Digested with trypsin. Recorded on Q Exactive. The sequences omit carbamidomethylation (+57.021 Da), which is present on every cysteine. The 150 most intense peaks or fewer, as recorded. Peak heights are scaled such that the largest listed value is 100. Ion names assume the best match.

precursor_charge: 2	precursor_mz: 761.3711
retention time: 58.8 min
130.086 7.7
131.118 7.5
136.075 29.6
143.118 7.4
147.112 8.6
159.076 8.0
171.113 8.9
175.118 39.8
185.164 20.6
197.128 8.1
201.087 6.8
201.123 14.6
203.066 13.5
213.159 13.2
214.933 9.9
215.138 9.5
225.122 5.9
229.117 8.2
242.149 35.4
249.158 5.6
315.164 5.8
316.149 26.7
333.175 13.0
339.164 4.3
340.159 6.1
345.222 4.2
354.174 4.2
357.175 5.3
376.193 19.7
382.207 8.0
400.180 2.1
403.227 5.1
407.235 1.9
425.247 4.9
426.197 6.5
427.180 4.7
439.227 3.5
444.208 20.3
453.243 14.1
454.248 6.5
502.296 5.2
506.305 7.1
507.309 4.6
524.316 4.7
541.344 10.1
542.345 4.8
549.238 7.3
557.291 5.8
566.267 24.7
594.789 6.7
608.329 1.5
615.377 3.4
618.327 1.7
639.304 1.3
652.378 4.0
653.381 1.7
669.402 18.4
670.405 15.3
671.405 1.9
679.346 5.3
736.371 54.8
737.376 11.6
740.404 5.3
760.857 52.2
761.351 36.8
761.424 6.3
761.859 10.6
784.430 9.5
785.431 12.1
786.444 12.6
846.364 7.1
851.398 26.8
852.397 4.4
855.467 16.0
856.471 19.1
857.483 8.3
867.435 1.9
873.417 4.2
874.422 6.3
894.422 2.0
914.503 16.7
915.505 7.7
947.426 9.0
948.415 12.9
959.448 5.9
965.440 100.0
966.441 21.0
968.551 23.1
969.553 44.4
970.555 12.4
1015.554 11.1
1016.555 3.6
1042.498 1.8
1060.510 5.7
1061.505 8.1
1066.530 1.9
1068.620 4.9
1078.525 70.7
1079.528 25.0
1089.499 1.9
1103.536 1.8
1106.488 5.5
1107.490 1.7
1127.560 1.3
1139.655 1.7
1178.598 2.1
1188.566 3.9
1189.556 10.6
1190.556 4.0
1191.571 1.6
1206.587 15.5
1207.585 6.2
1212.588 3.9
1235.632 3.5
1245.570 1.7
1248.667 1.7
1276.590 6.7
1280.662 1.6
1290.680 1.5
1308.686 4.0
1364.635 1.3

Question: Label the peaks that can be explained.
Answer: y1 +R = 175.118 | y4 +GGS = 376.193 | y5 +W[Trp->Kynurenin] = 566.267 | y6 +I = 679.346 | y7 +G = 736.371 | y8 +D = 851.398 | y9 +N = 965.440 | y10 +I = 1078.525 | y11 +Q = 1206.587 | b2 +SD = 203.066 | b3 +L = 316.149 | b4 +Q = 444.208 | b5 +I = 557.291 | y5-NH3 = 549.238 | y9-H2O = 947.426 | y9-NH3 = 948.415 | y10-H2O = 1060.510 | y10-NH3 = 1061.505 | y11-H2O = 1188.566 | y11-NH3 = 1189.556 | y11-H2O^2+ = 594.789 | b4-NH3 = 427.180 | internal-GI-CO = 143.118 | internal-GI = 171.113 | internal-DL-CO = 201.123 | internal-DL = 229.117 | internal-LQ = 242.149 | internal-DLQ = 357.175 | internal-INDG = 400.180 | y7 iso1 = 737.376 | y8 iso1 = 852.397 | y9 iso1 = 966.441 | y10 iso1 = 1079.528 | y11-NH3 iso1 = 1190.556 | y11 iso1 = 1207.585

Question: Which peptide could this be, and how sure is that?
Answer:
#1 SDLQINDGIW[Trp->Kynurenin]GGSR: 90%

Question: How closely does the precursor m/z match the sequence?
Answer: The error is +3.8 ppm relative to the theoretical m/z of 761.3682.

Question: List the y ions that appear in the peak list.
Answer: y1, y4, y5, y6, y7, y8, y9, y10 and y11.